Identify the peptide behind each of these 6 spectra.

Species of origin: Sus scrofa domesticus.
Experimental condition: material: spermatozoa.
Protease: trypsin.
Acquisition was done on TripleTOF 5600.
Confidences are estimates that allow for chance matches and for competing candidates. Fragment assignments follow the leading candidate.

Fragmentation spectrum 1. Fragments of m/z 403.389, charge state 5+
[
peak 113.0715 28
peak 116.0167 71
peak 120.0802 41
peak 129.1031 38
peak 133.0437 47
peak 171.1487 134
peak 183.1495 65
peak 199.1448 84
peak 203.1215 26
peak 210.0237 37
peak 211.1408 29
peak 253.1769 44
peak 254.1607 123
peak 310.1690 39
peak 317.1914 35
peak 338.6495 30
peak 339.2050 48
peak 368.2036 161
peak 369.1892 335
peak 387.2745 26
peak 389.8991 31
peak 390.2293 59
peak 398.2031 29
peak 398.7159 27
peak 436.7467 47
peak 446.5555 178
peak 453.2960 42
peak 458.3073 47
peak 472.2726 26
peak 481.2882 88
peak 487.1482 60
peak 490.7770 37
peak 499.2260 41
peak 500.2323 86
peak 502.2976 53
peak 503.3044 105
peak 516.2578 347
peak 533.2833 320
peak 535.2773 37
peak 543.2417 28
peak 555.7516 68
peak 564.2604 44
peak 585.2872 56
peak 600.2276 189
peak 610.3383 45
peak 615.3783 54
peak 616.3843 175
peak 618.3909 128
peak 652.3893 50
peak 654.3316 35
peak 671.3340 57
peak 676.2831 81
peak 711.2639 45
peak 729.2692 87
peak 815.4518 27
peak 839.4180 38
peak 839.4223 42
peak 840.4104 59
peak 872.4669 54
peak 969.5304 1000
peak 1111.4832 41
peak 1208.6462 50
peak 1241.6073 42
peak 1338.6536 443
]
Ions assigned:
120.0802,Imm-F
129.1031,y1-18
133.0437,Imm-C(cam)
254.1607,b2
338.6495,b5^2
339.2050,int(PLQ)
369.1892,b3
446.5555,y11^3
499.2260,b4-17
500.2323,y8^2
516.2578,b4
555.7516,y9-17^2
564.2604,y9^2
671.3340,y5
676.2831,b5
839.4180,y7
What it could be:
1) RPDFC[+57.0215]PLQC[+57.0215]PAHSHYK	almost certain
Share of listed intensity explained: 27%
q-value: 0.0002
Neutral mass: 2011.909 Da

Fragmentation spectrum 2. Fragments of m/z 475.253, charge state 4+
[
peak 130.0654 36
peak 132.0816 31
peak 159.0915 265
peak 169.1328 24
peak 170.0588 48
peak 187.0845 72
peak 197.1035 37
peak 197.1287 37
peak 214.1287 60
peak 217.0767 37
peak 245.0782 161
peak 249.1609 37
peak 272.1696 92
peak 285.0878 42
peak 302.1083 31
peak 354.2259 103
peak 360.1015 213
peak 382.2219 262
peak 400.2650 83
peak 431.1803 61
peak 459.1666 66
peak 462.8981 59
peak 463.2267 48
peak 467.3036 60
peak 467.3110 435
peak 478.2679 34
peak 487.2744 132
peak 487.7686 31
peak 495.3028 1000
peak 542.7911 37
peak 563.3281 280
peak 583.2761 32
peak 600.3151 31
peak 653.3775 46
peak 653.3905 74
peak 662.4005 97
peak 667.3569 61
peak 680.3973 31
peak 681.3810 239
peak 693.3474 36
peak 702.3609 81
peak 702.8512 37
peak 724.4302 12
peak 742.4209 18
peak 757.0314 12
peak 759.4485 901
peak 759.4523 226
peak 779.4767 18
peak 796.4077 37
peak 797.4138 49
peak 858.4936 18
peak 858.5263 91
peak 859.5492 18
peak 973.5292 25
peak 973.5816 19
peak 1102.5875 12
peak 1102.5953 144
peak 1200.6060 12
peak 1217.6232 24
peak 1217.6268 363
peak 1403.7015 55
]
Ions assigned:
159.0915,Imm-W
169.1328,int(VP-28)
197.1035,b2-17
197.1287,int(VP)
214.1287,b2
245.0782,int(DE)
272.1696,y2
354.2259,a4
360.1015,int(DED)
382.2219,b4
400.2650,y3
463.2267,b8^2
467.3110,a5
478.2679,b5-17
487.2744,y8^2
495.3028,b5
542.7911,y9-18^2
563.3281,y4
600.3151,y10-18^2
653.3905,a6
662.4005,y5
681.3810,b6
693.3474,y11-18^2
702.3609,y11^2
742.4209,y6-17
759.4523,y6
796.4077,b7
858.5263,y7
973.5292,y8
1102.5875,y9
1200.6060,y10-17
1217.6232,y10
1403.7015,y11
What it could be:
1) GRPALWDEDVPVYKPR	almost certain
Share of listed intensity explained: 65%
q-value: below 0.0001
From protein: Choline dehydrogenase (CHDH, A0A0B8RT34)
Neutral mass: 1896.983 Da

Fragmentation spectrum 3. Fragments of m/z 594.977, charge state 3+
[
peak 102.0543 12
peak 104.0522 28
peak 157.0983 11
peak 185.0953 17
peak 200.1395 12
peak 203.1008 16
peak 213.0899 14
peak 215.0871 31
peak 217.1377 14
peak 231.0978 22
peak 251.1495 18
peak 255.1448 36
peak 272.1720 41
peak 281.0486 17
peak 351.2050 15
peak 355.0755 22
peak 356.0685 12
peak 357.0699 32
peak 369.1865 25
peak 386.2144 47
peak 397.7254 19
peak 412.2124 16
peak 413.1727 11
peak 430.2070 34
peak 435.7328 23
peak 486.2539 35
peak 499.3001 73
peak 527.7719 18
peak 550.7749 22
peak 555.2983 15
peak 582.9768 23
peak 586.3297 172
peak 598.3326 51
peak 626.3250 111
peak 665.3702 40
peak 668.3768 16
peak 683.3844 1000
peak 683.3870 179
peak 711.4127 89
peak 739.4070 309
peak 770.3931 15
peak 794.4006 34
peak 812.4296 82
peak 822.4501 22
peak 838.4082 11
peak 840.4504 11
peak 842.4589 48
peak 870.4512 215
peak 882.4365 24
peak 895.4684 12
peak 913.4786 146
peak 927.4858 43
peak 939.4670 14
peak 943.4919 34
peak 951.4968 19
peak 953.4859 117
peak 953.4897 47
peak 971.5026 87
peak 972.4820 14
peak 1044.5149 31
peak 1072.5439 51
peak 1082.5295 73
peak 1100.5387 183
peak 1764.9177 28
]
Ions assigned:
102.0543,Imm-E
104.0522,Imm-M
185.0953,y3-17^2
203.1008,int(TE-28)
231.0978,int(TE)
255.1448,y2-17
272.1720,y2
369.1865,y3-17
386.2144,y3
413.1727,b4-17
430.2070,b4
435.7328,b8^2
486.2539,b9^2
499.3001,y4
550.7749,b10^2
586.3297,y5
598.3326,a6
626.3250,b6
665.3702,y6-18
683.3844,y6
711.4127,a7
739.4070,b7
812.4296,y7
842.4589,a8
870.4512,b8
895.4684,y8-18
913.4786,y8
953.4859,b9-18
971.5026,b9
1044.5149,y9
1072.5439,a10
1082.5295,b10-18
1100.5387,b10
What it could be:
1) ASDRPVLMTEPSLNPR	almost certain
Share of listed intensity explained: 80%
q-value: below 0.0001
From protein: Actin related protein T2 (ACTRT2, A0A8D0S6Y1)
Neutral mass: 1781.909 Da

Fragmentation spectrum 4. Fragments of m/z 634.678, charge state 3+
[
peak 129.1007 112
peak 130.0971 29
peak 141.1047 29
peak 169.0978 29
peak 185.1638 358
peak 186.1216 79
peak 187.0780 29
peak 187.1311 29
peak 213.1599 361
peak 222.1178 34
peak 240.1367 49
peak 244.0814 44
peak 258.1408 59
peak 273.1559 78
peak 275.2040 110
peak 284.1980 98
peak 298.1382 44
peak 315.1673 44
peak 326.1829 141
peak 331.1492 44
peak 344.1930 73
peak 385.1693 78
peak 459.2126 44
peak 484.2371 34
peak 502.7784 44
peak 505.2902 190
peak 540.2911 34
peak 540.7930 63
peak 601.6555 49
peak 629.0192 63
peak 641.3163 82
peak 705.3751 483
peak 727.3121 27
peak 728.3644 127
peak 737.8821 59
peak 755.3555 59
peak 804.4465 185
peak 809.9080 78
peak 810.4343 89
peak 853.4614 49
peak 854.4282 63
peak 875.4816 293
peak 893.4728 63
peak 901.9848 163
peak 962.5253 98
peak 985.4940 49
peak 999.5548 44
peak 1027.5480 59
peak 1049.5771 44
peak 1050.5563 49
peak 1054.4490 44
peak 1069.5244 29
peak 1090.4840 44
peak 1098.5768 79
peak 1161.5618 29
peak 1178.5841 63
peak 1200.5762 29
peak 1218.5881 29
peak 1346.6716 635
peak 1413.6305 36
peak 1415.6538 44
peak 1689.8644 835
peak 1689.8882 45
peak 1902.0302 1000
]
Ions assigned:
129.1007,y1-18
169.0978,int(PA)
185.1638,a2
186.1216,int(GK)
213.1599,b2
273.1559,int(SGK)
275.2040,y2
284.1980,b3
298.1382,int(PAE)
344.1930,y6-18^2
385.1693,int(PAES)
505.2902,y4
540.7930,b12-18^2
601.6555,y18^3
705.3751,y6
737.8821,y14^2
804.4465,y7
809.9080,y16^2
853.4614,b9
875.4816,y8
893.4728,y18-17^2
901.9848,y18^2
962.5253,y9
1027.5480,b11
1098.5768,b12
1161.5618,y11-17
1178.5841,y11
1346.6716,y13
1689.8644,y17
What it could be:
1) VLASGKPAESSAVAETEKK	almost certain
Share of listed intensity explained: 65%
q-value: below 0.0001
From protein: NADH dehydrogenase [ubiquinone] 1 alpha subcomplex subunit 7 (NDUFA7, A0A8W4F7N8)
Neutral mass: 1901.012 Da

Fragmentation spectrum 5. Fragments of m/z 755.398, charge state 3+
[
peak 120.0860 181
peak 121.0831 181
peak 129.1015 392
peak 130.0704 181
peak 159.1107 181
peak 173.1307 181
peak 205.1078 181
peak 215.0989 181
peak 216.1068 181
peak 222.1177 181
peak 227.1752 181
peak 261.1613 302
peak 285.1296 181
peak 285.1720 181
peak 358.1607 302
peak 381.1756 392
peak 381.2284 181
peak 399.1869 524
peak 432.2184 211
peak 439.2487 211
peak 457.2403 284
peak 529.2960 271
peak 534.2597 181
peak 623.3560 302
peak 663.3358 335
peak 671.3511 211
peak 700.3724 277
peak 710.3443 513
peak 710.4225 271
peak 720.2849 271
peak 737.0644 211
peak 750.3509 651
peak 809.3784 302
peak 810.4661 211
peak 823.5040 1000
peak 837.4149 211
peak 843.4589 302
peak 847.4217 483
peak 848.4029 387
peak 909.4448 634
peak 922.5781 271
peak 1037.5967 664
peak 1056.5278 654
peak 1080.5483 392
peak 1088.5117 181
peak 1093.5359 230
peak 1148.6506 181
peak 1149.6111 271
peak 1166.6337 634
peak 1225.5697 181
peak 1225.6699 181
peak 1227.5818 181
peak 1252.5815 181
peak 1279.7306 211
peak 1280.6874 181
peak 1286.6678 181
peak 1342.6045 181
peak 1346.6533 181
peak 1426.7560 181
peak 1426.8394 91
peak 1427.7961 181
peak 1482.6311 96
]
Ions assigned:
129.1015,y1-18
358.1607,int(LED)
399.1869,b4-17
710.4225,y6
823.5040,y7
843.4589,y15^2
922.5781,y8
1037.5967,y9
1080.5483,b10-18
1148.6506,y10-18
1149.6111,y10-17
1166.6337,y10
1227.5818,b11
1279.7306,y11
1342.6045,b12
What it could be:
1) QSSLYSATFLEDVIVDLVHK	highly likely
Share of listed intensity explained: 33%
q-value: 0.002
Neutral mass: 2263.172 Da

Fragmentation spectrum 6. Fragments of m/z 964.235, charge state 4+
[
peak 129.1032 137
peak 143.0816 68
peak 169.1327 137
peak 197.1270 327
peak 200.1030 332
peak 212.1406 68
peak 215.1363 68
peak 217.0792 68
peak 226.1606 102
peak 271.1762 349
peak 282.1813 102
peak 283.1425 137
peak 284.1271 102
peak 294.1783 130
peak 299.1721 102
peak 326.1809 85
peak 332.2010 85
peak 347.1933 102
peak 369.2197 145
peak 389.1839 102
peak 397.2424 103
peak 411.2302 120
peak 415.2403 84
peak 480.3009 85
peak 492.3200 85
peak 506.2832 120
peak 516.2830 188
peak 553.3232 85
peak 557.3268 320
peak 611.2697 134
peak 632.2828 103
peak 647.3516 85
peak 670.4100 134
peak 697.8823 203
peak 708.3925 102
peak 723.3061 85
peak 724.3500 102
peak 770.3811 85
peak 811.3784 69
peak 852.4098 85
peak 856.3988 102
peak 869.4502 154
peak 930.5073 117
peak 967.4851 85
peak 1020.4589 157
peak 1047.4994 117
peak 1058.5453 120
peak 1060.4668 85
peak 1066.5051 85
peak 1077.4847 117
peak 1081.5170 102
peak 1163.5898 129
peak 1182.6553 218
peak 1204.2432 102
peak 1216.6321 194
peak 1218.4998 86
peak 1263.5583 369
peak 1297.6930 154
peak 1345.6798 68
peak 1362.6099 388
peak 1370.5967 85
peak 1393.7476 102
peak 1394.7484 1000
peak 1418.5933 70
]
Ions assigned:
129.1032,y1-18
282.1813,int(APL)
284.1271,b3
347.1933,y3
557.3268,y5
611.2697,int(PPASEE)
632.2828,b11^2
647.3516,b6
670.4100,y6
1020.4589,b9
1058.5453,y9
1216.6321,y11
1263.5583,b11
1362.6099,b12
What it could be:
1) DAPLHLEDEQDVPVEVKPPASEEISAEMQLPLAEK	highly likely
Share of listed intensity explained: 26%
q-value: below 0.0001
Neutral mass: 3852.911 Da